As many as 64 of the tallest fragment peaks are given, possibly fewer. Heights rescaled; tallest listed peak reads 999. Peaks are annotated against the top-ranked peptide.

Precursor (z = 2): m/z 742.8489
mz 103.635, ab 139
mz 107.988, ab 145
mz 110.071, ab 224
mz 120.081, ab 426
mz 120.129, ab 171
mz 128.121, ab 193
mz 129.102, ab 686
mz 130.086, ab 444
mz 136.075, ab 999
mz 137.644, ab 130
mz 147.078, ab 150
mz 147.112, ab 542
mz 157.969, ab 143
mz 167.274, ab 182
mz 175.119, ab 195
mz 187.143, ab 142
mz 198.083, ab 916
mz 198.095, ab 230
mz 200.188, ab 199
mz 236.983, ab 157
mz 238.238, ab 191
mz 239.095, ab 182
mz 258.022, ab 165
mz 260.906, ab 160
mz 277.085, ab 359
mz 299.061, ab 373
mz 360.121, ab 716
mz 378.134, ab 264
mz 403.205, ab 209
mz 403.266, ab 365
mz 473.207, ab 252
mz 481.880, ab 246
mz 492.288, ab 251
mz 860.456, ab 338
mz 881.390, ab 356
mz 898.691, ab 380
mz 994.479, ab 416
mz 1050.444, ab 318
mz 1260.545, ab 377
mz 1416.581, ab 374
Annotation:
ion	m/z
y(1)	147.112
y(7)	881.390
y(8)	994.479
b(2)	277.085
b(3)	378.134
y(1)-H2O	129.102
y(1)-NH3	130.086
b(3)-H2O	360.121
b(4)-H2O	473.207
imm(F)	120.081
Match: M[Oxidation]ETLIDSEFQQK (confidence 90%)
Molecular formula: C63H101N15O24S | Calculated monoisotopic mass: 1483.6865 Da | Share of listed intensity explained: 35% | Backbone bonds with an ion: 5 of 11 | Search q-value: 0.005 | Protein: DDHD domain-containing protein (A0A5K4FFE9) | Residues: 934-945

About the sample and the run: Biological source: Schistosoma mansoni. Digestion was done with trypsin. The measurements were made on Q Exactive HF.